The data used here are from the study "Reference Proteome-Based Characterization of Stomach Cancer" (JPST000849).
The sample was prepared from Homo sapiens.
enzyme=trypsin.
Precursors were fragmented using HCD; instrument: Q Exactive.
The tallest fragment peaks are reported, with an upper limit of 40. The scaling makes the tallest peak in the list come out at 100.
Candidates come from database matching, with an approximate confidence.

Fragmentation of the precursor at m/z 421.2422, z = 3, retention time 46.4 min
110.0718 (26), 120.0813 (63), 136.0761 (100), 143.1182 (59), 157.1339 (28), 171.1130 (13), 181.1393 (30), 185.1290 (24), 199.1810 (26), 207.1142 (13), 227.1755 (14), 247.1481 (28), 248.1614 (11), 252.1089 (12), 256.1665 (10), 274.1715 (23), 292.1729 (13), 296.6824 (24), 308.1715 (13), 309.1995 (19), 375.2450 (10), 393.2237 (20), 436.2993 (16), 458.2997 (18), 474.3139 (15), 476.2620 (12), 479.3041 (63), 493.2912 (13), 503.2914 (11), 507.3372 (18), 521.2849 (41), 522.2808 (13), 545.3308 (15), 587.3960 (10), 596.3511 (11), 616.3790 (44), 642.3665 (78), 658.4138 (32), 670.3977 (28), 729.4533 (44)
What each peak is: imm(Y) 136.0761, y5 642.3665, y4 479.3041, a2 143.1182, b5 521.2849, y1 181.1393, imm(H) 110.0718, y2 309.1995, y2-NH3 292.1729, a5 493.2912, b3 308.1715, b2 171.1130, int HN 252.1089
Best hit: GLHNVVYGIQR[Label:13C(6)] (confident)
Modified residues: a heavy SILAC label on R11
Error: +1.1 ppm
Explained intensity: 45%
Bonds covered: 7 of 10
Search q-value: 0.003
Taxon: Homo sapiens
Observed mass: 1260.705 Da
Stretches of unproven order: G1-L2, N4-V5, G8-I9